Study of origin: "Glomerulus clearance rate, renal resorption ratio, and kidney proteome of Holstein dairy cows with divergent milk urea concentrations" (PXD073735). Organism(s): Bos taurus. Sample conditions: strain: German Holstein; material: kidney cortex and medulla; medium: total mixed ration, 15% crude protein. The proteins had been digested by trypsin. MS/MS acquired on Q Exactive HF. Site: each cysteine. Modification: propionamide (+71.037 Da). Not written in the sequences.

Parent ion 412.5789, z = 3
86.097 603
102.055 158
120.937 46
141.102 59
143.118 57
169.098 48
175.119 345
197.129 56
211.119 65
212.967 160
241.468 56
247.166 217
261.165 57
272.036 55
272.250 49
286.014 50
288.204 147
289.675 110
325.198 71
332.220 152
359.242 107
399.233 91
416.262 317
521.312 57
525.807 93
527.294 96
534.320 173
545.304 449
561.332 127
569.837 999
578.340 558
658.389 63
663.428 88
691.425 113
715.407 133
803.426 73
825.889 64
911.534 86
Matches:
1. PARPVGLEQLR | 0.99
Modifications: none | Formula: C54H94N18O15 | Theoretical neutral mass: 1234.7146 Da | Explained intensity: 81% | Cleavages seen: 9 of 10 | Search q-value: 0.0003 | Taxon: Bos taurus
Labelled peaks: imm L/I at 86.097 | imm E at 102.055 | a2 at 141.102 | b2 at 169.098 | y1 at 175.119 | PV internal at 197.129 | b5++ at 261.165 | y2 at 288.204 | b6++ at 289.675 | b3 at 325.198 | y3-NH3 at 399.233 | y3 at 416.262 | y9-NH3++ at 525.807 | y4-H2O at 527.294 | y9++ at 534.320 | y4 at 545.304 | y10-NH3++ at 561.332 | y10++ at 569.837 | b6 at 578.340 | y5 at 658.389 | a7 at 663.428 | b7 at 691.425 | y6 at 715.407 | y8 at 911.534